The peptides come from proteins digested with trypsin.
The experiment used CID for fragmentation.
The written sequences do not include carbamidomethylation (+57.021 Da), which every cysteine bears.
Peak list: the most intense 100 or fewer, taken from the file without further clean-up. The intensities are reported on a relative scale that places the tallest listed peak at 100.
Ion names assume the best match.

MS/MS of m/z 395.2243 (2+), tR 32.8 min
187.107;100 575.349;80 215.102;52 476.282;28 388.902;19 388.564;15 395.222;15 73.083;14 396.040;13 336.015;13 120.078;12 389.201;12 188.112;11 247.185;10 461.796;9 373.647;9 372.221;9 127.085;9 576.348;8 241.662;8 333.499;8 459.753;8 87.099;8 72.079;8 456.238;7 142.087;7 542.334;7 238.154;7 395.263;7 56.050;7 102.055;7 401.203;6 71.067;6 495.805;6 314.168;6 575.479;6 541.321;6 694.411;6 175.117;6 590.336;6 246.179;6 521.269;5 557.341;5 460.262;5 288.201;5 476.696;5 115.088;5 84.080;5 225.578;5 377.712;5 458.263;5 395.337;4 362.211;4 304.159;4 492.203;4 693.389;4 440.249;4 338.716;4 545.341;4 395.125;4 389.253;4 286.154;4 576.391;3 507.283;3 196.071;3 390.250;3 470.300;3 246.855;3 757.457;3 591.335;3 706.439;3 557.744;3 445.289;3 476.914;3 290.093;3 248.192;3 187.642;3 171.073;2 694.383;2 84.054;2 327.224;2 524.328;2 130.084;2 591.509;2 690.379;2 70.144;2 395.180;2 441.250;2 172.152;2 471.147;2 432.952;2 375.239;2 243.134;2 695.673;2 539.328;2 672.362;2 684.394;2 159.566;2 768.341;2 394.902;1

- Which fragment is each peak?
  175.12: y1 +R
288.20: y2 +L
389.25: y3 +T
476.28: y4 +S
575.35: y5 +V
215.10: b2 +DV
314.17: b3 +V
401.20: b4 +S
372.22: y3-NH3
458.26: y4-H2O
557.34: y5-H2O
187.11: a2
72.08: immonium V
188.11: a2+i
576.35: y5+i

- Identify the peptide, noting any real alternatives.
    DVVSTLR | probable, 90%

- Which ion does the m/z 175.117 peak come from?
  mz=175.117; ion=y1; description=the last residue (R), charge 1+

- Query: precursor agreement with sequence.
  The calculated m/z equals 395.2269; accordingly, the error equals -6.5 ppm.

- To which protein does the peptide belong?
  AP-endonuclease/AP-lyase / DNA-(Apurinic or apyrimidinic site) lyase (HFX_2720, I3R838), residues 270 to 276.

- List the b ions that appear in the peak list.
  b2, b3 and b4.